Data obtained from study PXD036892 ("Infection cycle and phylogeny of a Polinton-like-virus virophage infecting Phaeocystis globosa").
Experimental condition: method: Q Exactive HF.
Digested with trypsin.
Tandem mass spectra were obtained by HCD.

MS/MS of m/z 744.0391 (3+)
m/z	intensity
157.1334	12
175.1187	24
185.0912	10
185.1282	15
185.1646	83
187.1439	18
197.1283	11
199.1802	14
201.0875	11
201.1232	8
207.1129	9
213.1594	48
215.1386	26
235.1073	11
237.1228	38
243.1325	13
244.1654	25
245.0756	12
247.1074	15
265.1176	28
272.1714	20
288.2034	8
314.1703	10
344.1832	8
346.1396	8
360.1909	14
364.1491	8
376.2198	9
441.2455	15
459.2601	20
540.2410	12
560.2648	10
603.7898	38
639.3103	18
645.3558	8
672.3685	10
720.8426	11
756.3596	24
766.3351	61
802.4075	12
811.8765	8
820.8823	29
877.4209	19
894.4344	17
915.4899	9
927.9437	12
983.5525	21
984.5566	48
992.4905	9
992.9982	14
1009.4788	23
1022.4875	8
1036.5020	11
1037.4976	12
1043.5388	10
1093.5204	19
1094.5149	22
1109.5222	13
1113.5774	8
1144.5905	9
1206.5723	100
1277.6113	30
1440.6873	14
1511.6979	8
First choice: not identified
Precursor neutral mass: 2229.095 Da